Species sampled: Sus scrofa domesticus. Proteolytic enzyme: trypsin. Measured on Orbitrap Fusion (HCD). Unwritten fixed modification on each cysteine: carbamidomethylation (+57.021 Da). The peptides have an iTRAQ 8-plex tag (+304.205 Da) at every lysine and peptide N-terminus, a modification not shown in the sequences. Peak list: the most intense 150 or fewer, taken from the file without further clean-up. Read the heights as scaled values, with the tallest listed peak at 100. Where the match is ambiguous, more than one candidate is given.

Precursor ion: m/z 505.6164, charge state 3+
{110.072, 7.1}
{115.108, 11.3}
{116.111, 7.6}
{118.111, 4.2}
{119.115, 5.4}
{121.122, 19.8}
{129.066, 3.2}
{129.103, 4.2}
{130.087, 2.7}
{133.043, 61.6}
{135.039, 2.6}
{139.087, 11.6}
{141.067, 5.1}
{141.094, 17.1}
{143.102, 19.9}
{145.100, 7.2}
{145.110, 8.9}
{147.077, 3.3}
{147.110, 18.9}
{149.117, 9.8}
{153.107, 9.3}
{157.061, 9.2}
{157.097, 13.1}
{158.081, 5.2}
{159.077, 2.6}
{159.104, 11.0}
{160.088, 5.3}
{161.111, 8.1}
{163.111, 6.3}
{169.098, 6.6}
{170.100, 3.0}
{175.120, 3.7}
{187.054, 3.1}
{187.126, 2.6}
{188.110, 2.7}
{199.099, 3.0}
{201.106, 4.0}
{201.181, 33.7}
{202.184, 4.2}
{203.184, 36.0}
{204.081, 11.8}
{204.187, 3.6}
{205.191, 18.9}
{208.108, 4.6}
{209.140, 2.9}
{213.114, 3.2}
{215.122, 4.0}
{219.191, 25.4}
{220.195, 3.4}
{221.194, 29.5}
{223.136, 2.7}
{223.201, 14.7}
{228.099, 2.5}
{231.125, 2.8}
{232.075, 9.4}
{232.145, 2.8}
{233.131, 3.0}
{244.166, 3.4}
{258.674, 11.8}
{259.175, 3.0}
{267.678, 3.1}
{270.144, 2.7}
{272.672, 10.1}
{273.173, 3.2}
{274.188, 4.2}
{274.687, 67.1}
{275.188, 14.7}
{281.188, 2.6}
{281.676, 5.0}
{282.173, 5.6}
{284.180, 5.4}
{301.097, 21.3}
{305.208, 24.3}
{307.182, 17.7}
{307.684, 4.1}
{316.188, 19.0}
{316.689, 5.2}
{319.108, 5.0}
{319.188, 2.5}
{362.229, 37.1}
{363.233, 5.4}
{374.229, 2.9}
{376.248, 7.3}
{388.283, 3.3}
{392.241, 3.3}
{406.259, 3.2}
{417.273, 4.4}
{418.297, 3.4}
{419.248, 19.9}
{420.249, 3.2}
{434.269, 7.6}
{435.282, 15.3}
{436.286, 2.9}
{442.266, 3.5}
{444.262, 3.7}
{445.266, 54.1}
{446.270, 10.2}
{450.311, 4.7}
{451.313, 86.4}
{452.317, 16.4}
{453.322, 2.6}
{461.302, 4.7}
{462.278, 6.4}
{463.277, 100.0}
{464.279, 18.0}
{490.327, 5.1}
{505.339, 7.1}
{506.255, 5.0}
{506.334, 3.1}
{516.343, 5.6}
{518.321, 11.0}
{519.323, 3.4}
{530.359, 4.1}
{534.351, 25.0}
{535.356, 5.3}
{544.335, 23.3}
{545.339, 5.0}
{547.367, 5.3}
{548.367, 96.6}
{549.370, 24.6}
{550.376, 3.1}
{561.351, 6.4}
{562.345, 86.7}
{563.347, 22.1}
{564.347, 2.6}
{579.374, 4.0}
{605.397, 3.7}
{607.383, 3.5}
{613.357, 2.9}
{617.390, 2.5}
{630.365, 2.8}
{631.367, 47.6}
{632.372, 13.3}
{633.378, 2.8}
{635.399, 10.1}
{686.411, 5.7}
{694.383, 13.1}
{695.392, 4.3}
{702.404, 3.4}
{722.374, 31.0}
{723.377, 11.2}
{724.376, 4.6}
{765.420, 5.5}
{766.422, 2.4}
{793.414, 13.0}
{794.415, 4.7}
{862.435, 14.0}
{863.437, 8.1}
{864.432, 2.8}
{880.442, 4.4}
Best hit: GTVCASSPK, 0.99
Modified residues: only the fixed ones
Calculated monoisotopic mass: 1513.8384 Da
Explained intensity: 55%
Cleavages seen: 8 of 8
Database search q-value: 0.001
Ions assigned: b2 = 463.28; y2 = 548.37; b3 = 562.35; y1 = 451.31; y2++ = 274.69; imm. C(cam) = 133.04; b2-H2O = 445.27; b1 = 362.23; b4 = 722.37; a3 = 534.35; y2 isotope = 549.37; intact tag = 305.21; b3-H2O = 544.34; b3 isotope = 563.35; tag reporter = 121.12; b2 isotope = 464.28; y1 isotope = 452.32; a2 = 435.28; y2++ isotope = 275.19; b6-H2O = 862.44; a4 = 694.38; b5 = 793.41; tag reporter = 115.11; b4 isotope = 723.38; b2-H2O isotope = 446.27; y3 = 635.40; b6-H2O isotope = 863.44; tag reporter = 116.11; a5 = 765.42; tag reporter = 119.12; b1 isotope = 363.23; a3 isotope = 535.36; b3-H2O isotope = 545.34; b5 isotope = 794.42; b4 2nd isotope = 724.38; b6 = 880.44; a4 isotope = 695.39; tag reporter = 118.11; y2-H2O = 530.36; y2 2nd isotope = 550.38; a2 isotope = 436.29; b3 2nd isotope = 564.35; int(AS) = 159.08; y1 2nd isotope = 453.32; y3-H2O = 617.39; a5 isotope = 766.42